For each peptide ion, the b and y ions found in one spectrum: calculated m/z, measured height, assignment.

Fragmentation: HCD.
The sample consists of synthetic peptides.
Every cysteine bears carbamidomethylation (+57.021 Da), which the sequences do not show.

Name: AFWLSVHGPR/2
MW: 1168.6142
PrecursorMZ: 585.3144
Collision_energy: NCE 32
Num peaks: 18
175.119 5 y(1)
219.113 16 b(2)
272.172 21 y(2)
326.680 5 y(6)^2
329.193 26 y(3)
383.222 9 y(7)^2
405.192 26 b(3)
466.252 28 y(4)
476.262 37 y(8)^2
518.276 4 b(4)
549.796 10 y(9)^2
565.320 18 y(5)
605.308 3 b(5)
652.353 100 y(6)
765.437 72 y(7)
841.436 2 b(7)
898.457 1 b(8)
951.516 48 y(8)

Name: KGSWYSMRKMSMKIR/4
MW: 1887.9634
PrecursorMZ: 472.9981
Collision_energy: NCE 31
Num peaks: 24
175.119 29 y(1)
208.653 3 y(3)^2
274.173 6 y(4)^2
288.203 37 y(2)
317.689 6 y(5)^2
383.209 3 y(6)^2
416.298 43 y(3)
423.231 9 y(10)^3
447.257 3 y(7)^2
459.235 9 b(4)
477.586 14 y(11)^3
525.307 6 y(8)^2
534.596 9 b(13)^3
539.612 26 y(12)^3
547.338 14 y(4)
562.787 3 b(9)^2
568.623 26 y(13)^3
587.630 94 y(14)^3
590.827 20 y(9)^2
634.343 100 y(10)^2
715.875 89 y(11)^2
737.344 6 b(12)^2
765.411 6 y(6)
808.915 20 y(12)^2

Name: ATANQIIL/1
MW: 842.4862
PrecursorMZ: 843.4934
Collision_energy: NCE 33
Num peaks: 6
173.092 18 b(2)
245.186 4 y(2)
358.172 37 b(4)
486.231 100 b(5)
599.315 53 b(6)
712.399 8 b(7)

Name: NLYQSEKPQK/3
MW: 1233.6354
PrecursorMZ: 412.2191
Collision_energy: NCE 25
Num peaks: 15
147.113 6 y(1)
186.616 1 y(3)^2
228.134 10 b(2)
250.663 1 y(4)^2
315.184 1 y(5)^2
358.701 25 y(6)^2
372.224 19 y(3)
391.198 2 b(3)
422.730 31 y(7)^2
500.319 7 y(4)
504.261 100 y(8)^2
560.803 18 y(9)^2
629.362 3 y(5)
716.394 30 y(6)
844.452 4 y(7)